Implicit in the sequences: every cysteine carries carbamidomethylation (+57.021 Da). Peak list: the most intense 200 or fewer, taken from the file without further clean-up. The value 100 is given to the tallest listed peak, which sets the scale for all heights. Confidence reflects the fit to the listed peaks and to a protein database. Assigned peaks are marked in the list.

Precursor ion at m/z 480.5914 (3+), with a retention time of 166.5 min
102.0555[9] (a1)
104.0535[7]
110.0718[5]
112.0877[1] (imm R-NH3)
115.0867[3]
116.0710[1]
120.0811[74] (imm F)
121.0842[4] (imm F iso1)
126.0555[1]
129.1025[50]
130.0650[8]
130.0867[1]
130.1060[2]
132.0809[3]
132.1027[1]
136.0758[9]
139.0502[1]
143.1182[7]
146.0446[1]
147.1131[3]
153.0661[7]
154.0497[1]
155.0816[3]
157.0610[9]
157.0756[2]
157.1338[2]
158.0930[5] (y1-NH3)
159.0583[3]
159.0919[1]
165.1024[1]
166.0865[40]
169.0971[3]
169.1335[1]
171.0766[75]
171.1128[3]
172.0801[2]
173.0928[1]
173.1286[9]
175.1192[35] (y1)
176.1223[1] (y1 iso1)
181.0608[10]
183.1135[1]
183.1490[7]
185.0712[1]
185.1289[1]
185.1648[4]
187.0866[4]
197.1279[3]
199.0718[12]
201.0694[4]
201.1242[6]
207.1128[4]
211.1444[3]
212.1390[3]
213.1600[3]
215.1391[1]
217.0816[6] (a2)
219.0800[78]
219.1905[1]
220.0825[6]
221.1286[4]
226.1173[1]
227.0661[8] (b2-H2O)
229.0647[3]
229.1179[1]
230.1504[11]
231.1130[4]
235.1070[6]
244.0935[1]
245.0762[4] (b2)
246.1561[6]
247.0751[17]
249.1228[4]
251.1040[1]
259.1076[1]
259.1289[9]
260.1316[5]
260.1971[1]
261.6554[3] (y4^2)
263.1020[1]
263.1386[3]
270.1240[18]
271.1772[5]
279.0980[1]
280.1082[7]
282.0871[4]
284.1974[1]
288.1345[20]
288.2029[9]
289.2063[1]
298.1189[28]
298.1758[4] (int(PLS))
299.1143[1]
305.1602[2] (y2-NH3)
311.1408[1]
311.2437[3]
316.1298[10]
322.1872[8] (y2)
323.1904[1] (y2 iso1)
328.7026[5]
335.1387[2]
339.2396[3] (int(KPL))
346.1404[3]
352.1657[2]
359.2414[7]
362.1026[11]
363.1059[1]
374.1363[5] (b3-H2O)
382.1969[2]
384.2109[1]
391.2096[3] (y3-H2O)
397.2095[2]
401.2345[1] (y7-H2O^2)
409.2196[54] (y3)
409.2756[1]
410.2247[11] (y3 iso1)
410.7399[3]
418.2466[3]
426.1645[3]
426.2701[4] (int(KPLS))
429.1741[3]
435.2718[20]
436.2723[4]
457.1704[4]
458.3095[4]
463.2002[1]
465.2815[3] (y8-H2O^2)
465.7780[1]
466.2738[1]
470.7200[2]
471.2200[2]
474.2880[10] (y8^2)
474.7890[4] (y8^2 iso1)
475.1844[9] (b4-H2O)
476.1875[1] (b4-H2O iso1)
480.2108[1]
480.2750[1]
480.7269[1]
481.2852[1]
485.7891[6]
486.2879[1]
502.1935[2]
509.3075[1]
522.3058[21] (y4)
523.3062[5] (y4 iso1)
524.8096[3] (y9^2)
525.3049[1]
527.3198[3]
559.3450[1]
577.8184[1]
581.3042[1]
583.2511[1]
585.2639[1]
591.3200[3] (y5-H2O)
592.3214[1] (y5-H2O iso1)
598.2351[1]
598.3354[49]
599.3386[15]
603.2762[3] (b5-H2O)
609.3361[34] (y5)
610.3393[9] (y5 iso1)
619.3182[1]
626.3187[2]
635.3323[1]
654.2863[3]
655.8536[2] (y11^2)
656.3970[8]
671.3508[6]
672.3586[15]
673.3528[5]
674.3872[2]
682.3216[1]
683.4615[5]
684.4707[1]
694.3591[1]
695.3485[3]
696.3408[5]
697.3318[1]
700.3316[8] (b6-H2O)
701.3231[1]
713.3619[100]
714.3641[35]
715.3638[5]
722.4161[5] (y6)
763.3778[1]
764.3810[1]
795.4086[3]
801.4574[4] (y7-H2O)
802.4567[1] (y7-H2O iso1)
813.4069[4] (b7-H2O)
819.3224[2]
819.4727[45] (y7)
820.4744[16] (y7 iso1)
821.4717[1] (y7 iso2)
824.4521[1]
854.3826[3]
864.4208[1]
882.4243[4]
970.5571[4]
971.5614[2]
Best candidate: EDFTKPLSLSFR
Confidence: confident
Elemental formula: C66H102N16O20; Theoretical neutral mass: 1438.7456 Da; Share of listed intensity explained: 30%; Cleavages seen: 11 of 11; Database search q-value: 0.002; Neutral mass: 1438.752 Da

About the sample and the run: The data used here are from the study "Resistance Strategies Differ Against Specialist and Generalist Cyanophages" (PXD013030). Sample details: organism: Synechococcus; treatment: cyanophage infection. Enzymatic digestion was performed using trypsin. Fragment spectra were generated by HCD and measured on Q Exactive.